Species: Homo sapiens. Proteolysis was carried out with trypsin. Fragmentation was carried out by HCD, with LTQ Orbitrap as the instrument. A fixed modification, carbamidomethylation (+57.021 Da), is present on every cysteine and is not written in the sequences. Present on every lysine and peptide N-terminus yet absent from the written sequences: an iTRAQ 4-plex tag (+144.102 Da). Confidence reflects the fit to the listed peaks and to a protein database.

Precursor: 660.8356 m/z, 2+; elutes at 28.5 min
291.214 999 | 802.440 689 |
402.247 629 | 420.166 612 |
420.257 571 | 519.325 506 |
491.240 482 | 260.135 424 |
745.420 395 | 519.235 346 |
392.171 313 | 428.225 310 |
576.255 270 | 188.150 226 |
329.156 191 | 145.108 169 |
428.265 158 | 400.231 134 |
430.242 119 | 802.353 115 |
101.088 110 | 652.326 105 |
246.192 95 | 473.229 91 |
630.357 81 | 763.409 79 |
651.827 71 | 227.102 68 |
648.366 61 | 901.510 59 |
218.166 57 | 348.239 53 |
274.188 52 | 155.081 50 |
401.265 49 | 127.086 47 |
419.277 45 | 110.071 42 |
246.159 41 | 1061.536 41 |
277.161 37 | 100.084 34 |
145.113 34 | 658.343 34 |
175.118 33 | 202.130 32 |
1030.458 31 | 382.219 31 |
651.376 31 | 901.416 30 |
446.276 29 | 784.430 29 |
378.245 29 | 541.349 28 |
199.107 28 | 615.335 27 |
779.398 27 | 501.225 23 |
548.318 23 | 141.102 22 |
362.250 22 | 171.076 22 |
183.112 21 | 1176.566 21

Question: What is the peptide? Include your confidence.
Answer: DCVGPEVEK 99%

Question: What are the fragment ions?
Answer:
127.09: internal-GP-CO
145.11: intact tag
155.08: internal-GP
199.11: internal-PE-CO
227.10: internal-PE
260.14: b_1
274.19: y_1-NH3
291.21: y_1
392.17: a_2
402.25: y_2-H2O
420.17: b_2
420.26: y_2
491.24: a_3
501.23: b_3-H2O
519.24: b_3
519.33: y_3
576.26: b_4
630.36: y_4-H2O
648.37: y_4
651.83: precursor-H2O++
652.33: precursor-NH3++
745.42: y_5
784.43: y_6-H2O
802.35: b_6
802.44: y_6
901.42: b_7
901.51: y_7
1030.46: b_8
1061.54: y_8

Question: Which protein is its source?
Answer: Phosphoglycerate kinase 1 (PGK1, P00558), residues 98 to 106.

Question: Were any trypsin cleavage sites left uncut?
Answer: Zero missed sites.